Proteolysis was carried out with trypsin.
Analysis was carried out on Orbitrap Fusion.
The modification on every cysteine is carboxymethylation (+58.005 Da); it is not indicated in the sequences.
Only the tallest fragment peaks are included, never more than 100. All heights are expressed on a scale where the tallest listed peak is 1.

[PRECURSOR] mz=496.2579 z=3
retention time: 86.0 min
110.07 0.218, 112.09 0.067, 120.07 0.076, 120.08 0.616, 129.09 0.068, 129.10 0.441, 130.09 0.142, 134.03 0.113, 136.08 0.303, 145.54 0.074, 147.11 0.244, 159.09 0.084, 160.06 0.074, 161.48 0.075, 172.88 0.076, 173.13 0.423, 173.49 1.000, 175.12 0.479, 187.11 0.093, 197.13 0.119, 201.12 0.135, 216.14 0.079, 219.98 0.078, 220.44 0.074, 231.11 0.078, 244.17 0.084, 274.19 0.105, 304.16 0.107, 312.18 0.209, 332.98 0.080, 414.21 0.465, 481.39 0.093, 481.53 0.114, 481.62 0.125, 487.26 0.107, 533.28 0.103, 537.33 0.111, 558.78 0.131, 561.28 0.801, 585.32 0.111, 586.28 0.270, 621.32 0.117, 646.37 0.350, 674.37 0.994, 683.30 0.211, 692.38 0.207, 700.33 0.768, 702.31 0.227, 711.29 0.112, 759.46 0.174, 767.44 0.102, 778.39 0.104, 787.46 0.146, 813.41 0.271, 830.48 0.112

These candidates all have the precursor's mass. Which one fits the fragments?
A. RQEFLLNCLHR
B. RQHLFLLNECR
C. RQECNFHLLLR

Option A. Compare the matched b and y ions: 8 for A, 2 for B and 2 for C.

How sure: 99%
Identified fragments: 110.07 = imm(H) | 112.09 = imm(R-NH3) | 120.08 = imm(F) | 175.12 = y1 | 312.18 = y2 | 414.21 = b3 | 533.28 = a4 | 561.28 = b4 | 586.28 = y4 | 646.37 = a5 | 674.37 = b5 | 683.30 = y5-NH3 | 700.33 = y5 | 813.41 = y6